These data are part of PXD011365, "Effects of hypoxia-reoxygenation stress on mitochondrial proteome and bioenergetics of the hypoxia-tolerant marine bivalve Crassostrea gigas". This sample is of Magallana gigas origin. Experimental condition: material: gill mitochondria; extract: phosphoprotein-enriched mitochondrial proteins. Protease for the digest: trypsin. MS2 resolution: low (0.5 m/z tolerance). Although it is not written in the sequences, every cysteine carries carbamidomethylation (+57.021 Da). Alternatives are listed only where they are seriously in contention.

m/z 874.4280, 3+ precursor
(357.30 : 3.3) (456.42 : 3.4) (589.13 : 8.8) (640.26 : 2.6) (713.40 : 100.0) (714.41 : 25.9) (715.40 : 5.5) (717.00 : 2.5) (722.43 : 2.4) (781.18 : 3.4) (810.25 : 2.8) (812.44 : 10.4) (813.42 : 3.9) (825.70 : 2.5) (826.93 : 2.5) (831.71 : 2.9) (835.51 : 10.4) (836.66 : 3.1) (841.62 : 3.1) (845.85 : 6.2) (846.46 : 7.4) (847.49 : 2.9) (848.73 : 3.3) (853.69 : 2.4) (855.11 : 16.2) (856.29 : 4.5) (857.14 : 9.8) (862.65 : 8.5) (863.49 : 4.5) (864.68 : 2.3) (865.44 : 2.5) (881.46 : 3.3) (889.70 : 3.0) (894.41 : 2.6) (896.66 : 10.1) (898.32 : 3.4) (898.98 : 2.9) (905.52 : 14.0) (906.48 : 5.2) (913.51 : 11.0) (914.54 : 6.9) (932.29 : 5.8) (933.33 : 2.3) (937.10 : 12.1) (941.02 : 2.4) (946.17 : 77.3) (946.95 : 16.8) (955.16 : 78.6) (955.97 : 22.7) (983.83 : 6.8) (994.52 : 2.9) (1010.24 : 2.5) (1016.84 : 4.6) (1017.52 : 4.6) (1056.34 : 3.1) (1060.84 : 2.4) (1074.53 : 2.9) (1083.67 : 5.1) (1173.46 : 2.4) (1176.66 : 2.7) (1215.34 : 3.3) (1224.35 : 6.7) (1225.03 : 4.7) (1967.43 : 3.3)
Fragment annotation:
y4: 456.42
y6: 713.40
y6(2+): 357.30
y7: 812.44
y8: 913.51
y15(2+): 894.41
b7: 722.43
b8: 835.51
b15(2+): 855.11
b16(2+): 905.52
b17(2+): 955.16
b19(2+): 1083.67
b22(2+): 1224.35
b16-18(2+): 896.66
b17-18(2+): 946.17
b18-18(2+): 994.52
b19-18(2+): 1074.53
y6 iso1: 714.41
y7 iso1: 813.42
b8 iso1: 836.66
Peptide: EIVGHGEIPYYTDSFTVPCPAIR (0.90)
Elemental formula: C119H177N29O36S | Precursor error: -0.4 ppm | Bonds covered: 7 of 22 | Observed mass: 2620.262 Da